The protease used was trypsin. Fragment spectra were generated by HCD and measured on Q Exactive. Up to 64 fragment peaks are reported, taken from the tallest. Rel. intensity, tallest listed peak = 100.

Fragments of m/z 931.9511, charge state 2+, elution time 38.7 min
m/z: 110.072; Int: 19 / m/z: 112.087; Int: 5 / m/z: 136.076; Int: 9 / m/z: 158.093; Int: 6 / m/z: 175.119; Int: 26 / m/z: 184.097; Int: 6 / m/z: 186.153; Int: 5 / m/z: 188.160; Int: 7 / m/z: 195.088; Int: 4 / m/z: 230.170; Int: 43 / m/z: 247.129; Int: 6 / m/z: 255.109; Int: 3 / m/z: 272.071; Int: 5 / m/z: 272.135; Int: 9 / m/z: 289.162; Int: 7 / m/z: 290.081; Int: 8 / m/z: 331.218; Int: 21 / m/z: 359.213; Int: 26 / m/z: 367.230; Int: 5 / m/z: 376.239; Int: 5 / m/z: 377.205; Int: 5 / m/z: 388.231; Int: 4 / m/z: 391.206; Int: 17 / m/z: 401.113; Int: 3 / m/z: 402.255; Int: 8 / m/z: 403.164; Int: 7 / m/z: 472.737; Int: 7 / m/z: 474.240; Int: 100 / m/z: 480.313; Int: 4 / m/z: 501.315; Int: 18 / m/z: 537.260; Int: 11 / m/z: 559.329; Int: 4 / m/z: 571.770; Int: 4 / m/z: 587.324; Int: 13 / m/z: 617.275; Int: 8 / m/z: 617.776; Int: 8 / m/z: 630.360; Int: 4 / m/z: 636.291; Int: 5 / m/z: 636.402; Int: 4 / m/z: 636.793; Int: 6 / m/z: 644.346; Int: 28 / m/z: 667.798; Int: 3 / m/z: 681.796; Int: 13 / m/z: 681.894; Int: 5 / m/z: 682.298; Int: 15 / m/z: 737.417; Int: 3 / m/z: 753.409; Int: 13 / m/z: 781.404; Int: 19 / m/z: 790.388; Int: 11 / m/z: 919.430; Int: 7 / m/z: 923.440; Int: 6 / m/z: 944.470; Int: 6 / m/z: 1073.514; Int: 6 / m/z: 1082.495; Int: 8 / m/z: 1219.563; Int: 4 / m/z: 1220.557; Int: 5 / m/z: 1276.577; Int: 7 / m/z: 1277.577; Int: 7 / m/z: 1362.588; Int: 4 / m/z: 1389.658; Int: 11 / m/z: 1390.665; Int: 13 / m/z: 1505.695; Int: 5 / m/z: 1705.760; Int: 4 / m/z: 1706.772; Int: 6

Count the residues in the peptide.
13 residues in total.

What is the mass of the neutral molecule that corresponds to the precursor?
Applying (m/z − 1.00728) × 2 yields 1861.888 Da.

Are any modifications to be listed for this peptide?
Yes, report a TMT 6/10/11-plex tag on the N-terminus and carbamidomethylation on C8.

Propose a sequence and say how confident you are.
[+229.1629]-EDLGHYEC[+57.0215]ELVNR, 99%

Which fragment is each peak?
175.119: y(1) +R
289.162: y(2) +N
388.231: y(3) +V
501.315: y(4) +L
630.360: y(5) +E
790.388: y(6) +C[+57.0215]
919.430: y(7) +E
1082.495: y(8) +Y
1219.563: y(9) +H
1276.577: y(10) +G
1389.658: y(11) +L
359.213: b(1) +[+229.1629]-E
474.240: b(2) +D
587.324: b(3) +L
644.346: b(4) +G
781.404: b(5) +H
944.470: b(6) +Y
472.737: b(6)++
1073.514: b(7) +E
537.260: b(7)++
617.275: b(8)++ +C[+57.0215]
1362.588: b(9) +E
681.796: b(9)++
158.093: y(1)-NH3
272.135: y(2)-NH3
331.218: a(1)
559.329: a(3)
753.409: a(5)
923.440: prec-NH3++
195.088: internal GH
272.071: internal EC[+57.0215]-H2O
290.081: internal EC[+57.0215]
403.164: internal C[+57.0215]EL
110.072: immonium H
112.087: immonium R-NH3
136.076: immonium Y
230.170: tag ion
617.776: b(8)++ M+1
682.298: b(9)++ M+1
1220.557: y(9) M+1
1277.577: y(10) M+1
1390.665: y(11) M+1

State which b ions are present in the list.
b1, b2, b3, b4, b5, b6, b7, b8 and b9.